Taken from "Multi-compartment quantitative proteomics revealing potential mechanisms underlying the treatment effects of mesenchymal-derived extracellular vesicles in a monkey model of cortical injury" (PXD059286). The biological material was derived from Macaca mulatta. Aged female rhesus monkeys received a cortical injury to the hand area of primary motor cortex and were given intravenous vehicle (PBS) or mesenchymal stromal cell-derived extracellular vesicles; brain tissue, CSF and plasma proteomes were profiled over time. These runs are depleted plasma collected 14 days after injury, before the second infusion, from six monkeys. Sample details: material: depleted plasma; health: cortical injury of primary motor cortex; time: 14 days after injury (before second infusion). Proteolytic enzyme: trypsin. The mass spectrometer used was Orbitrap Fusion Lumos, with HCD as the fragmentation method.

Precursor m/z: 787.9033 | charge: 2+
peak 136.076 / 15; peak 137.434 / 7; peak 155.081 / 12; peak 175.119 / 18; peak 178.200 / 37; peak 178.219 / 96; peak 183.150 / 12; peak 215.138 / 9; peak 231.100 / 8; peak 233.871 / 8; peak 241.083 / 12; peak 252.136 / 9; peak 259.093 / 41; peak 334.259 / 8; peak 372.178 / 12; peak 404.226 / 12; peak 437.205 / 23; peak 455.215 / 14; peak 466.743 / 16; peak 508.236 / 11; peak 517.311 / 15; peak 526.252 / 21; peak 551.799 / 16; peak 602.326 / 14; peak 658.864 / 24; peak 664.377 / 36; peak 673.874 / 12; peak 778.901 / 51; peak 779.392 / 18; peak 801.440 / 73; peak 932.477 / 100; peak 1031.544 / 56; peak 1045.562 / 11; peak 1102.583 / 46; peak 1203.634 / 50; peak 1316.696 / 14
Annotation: {"175.119": "y1+", "404.226": "y3+", "517.311": "y4+", "664.377": "y5+", "801.440": "y6+", "932.477": "y7+", "466.743": "y7++", "1031.544": "y8+", "1102.583": "y9+", "551.799": "y9++", "1203.634": "y10+", "602.326": "y10++", "658.864": "y11++", "259.093": "b2+", "372.178": "b3+", "241.083": "b2-H2O+", "455.215": "b4-H2O+", "526.252": "b5-H2O+", "231.100": "a2+", "778.901": "parent-H2O++", "779.392": "parent-NH3++", "215.138": "int LT"}
Peptide matches:
- EELTAVMHFLTQR (almost certain)
PTMs: none
Elemental formula: C69H111N19O21S
Calculated mass: 1573.7923 Da
Mass error: -0.1 ppm
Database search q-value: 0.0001
Neutral mass: 1573.792 Da
Order not fixed by the main ion series: T11-Q12